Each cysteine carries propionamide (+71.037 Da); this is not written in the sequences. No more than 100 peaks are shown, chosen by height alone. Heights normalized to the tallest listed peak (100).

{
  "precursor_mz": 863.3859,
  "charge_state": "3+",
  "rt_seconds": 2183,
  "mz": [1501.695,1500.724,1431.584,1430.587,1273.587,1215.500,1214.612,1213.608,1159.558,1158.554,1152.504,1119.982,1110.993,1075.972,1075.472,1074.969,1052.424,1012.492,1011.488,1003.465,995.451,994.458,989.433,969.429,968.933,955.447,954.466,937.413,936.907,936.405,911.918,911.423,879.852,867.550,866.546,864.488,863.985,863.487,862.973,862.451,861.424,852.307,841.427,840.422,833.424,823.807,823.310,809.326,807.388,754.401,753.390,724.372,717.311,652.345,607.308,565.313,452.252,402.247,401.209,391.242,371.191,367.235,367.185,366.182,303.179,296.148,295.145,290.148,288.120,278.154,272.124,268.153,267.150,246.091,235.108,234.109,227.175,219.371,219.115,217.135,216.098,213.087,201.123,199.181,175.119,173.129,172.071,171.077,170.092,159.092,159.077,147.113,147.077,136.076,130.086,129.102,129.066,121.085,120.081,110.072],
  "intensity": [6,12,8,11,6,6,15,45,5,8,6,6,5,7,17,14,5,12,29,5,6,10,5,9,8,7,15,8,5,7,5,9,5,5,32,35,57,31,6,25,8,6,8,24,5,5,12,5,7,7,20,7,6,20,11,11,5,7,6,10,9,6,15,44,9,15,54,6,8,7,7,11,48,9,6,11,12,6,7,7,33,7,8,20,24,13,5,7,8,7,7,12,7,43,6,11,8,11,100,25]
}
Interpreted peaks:
mz,ion
175.119,y(1) +R
303.179,y(2) +Q
402.247,y(3) +V
565.313,y(4) +Y
652.345,y(5) +S
753.390,y(6) +T
840.422,y(7) +S
954.466,y(8) +N
1011.488,y(9) +G
1158.554,y(10) +F
1273.587,y(11) +D
216.098,b(2) +TN
989.433,b(9)
1152.504,b(10) +Y
1430.587,b(12) +YD
994.458,y(9)-NH3
809.326,b(14)-NH3++
110.072,imm H
120.081,imm F
136.076,imm Y
121.085,imm F isotope
841.427,y(7) isotope
1012.492,y(9) isotope
1159.558,y(10) isotope
1431.584,b(12) isotope
Possible identities:
1. TNYSLTHN(+0.98)GYYDFGNSTSYVQR [90%]
Formula: C114H158N30O40 | Monoisotopic mass: 2587.1252 Da | Error: +4.1 ppm | Intensity explained: 33% | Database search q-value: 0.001 | Residues whose order the peaks leave open: T1-N2, Y3-G9

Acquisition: Enzymatic digestion was performed using trypsin. Mass spectrometer used: Q Exactive.